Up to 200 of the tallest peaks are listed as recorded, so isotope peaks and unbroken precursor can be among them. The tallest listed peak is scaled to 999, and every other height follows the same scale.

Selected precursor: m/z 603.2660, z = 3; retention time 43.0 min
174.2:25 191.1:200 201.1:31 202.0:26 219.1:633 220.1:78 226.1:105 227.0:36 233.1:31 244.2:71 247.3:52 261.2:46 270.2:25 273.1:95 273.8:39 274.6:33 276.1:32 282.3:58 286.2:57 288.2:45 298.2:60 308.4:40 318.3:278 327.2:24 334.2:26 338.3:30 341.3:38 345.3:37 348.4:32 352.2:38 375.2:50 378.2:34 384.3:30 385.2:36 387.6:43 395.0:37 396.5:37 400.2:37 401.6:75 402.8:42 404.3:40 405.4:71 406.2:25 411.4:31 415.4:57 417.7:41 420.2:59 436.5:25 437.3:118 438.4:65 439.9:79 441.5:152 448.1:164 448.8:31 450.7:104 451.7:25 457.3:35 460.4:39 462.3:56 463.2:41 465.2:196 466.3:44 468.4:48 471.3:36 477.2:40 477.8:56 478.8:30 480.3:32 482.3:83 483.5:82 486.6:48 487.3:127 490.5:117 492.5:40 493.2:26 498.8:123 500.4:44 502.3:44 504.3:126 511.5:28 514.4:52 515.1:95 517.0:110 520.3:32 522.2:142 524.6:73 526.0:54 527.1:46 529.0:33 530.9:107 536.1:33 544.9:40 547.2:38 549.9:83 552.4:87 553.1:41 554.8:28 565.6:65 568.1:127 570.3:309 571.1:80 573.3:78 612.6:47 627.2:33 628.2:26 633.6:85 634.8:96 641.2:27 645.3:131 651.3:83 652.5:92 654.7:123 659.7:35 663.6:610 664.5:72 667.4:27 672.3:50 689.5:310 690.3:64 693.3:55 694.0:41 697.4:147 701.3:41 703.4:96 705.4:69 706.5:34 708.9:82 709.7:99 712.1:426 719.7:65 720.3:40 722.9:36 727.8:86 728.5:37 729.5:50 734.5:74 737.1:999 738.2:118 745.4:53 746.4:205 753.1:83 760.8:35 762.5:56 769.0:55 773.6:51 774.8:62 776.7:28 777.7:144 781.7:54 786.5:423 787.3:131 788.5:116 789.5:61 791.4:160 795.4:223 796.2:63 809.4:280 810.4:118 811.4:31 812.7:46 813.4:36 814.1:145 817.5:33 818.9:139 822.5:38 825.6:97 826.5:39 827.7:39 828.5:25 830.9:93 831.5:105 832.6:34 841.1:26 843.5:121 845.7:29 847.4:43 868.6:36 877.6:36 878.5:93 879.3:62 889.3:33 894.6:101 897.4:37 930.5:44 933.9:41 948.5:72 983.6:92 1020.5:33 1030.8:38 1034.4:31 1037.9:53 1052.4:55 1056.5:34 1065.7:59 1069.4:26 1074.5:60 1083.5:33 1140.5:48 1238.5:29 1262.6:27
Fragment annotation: [(191.1, "a2"), (219.1, "b2"), (261.2, "y2"), (318.3, "b3"), (375.2, "y3"), (437.3, "a4"), (465.2, "b4"), (466.3, "b4 13C"), (504.3, "b5-H2O or y4-H2O"), (522.2, "y4 or b5"), (570.3, "b12-H2O^2 or y11-H2O^2"), (634.8, "b13-H2O^2 or y12-H2O^2"), (651.3, "y5 or b6"), (663.6, "y13-H2O^2"), (786.5, "y15-H2O^2"), (791.4, "y7-H2O"), (795.4, "y15^2"), (809.4, "y7"), (810.4, "y7 13C"), (830.9, "y16^2"), (1056.5, "b11")]
ID: FAVFGESSSSGTEM(ox)NNK (0.99)
Elemental formula: C75H114N20O30S
Theoretical neutral mass: 1806.7730 Da
Explained intensity: 26%
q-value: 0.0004
Neutral mass: 1806.776 Da

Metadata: Organism(s): Sus scrofa domesticus. Sample conditions: strain: Pietrain; material: epididymal spermatozoa; health: mature fertile; fraction: gel band 16; extract: SDS extraction, SDS-PAGE in-gel tryptic digest. Proteins were subjected to digestion with trypsin. Fragment spectra were generated by CID and measured on LTQ Orbitrap Velos. Fragment tolerance: 0.5 m/z.